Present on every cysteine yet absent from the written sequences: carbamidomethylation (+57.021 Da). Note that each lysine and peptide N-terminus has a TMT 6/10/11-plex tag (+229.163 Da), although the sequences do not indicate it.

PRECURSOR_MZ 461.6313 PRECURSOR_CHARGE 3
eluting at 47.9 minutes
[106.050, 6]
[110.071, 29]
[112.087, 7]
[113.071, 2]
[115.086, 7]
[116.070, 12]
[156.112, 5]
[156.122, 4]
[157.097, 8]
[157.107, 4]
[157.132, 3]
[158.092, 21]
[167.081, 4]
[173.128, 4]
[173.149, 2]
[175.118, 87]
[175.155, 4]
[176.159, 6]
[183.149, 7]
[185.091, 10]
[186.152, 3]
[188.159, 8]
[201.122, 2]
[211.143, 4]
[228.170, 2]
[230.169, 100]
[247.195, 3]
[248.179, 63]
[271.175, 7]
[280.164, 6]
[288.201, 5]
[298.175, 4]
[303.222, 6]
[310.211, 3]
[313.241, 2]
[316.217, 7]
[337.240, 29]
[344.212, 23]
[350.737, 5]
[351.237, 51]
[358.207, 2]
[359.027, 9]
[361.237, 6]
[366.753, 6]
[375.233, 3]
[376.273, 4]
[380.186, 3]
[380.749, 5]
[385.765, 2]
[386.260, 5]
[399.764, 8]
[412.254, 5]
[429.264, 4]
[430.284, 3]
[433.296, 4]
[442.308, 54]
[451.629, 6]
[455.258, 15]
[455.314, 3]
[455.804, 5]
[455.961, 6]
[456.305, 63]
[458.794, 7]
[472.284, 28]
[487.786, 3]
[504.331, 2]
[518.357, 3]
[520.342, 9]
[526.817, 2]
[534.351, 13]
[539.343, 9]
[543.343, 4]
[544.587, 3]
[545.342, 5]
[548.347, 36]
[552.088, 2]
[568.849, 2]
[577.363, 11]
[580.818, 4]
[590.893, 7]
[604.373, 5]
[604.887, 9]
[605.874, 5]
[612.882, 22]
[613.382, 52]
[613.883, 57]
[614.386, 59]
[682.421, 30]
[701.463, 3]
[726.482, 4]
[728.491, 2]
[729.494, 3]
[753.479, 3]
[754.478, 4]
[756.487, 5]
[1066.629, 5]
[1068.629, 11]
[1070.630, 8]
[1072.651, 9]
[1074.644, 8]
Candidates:
* NKPIPSLR (high, 99%)
Modified residues: only the fixed ones
Elemental formula: C57[13C]8H113N15[15N]2O15
Calculated mass: 1381.8811 Da
Precursor mass error: -6.5 ppm
Backbone bonds with an ion: 7 of 7
Neutral mass: 1381.872 Da
Order not shown by the fragments: none
Peaks accounted for: 230.169 -> cleaved tag; 175.118 -> y1; 456.305 -> b4^2; 351.237 -> b2^2; 548.347 -> b6^2; 682.421 -> y6; 472.284 -> y4; 344.212 -> b1; 158.092 -> y1-NH3; 455.258 -> y4-NH3; 539.343 -> b6-H2O^2; 604.887 -> b7^2; 520.342 -> y7^2; 399.764 -> b3^2; 271.175 -> y2-NH3; 112.087 -> R-NH3 immonium; 316.217 -> a1; 280.164 -> IPS-H2O internal; 455.961 -> prec-NH3^3; 288.201 -> y2; 298.175 -> IPS internal; 157.107 -> y1-H2O; 375.233 -> y3; 701.463 -> b2; 358.207 -> y3-NH3

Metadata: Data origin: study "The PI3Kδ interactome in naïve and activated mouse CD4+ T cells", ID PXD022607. The sample analysed here came from Mus musculus. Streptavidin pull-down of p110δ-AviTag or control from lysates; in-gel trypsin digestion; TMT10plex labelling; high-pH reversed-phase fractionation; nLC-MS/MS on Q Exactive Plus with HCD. Cleavage enzyme: trypsin. Spectra were recorded on Q Exactive Plus using HCD fragmentation.